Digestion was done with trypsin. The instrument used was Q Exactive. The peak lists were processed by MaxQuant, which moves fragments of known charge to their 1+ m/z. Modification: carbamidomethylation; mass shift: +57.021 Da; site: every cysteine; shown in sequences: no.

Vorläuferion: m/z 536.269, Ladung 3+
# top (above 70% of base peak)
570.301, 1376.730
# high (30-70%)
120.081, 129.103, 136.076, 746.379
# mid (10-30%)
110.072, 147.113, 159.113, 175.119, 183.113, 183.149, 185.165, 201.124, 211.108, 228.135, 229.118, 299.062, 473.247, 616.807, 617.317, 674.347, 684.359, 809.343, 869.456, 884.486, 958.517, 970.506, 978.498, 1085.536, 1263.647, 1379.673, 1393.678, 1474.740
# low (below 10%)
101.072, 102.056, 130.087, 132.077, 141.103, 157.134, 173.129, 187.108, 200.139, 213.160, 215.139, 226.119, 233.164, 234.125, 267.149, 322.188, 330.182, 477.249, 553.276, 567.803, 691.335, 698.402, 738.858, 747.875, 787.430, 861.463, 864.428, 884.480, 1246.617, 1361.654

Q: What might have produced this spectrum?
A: LNFFDTGNKPPSNR
Confidence: confident, 99%

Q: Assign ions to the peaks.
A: 120.081 -> immonium F, 175.119 -> y1, 200.139 -> a2, 211.108 -> b2-17, 228.135 -> b2, 473.247 -> y4, 477.249 -> y9-17^2, 553.276 -> y5-17, 570.301 -> y5, 616.807 -> y11^2, 698.402 -> y6, 869.456 -> y8, 970.506 -> y9, 1085.536 -> y10, 1361.654 -> y12-18, 1379.673 -> y12

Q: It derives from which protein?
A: Nucleolar protein 56 (Tb08.10J17.600, Q580Z5), residues 416 to 429.

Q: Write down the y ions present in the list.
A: y1, y4, y5, y6, y8, y9, y10, y11 and y12.

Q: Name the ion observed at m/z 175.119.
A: m/z 175.119 is y1: the last residue (R), charge 1+.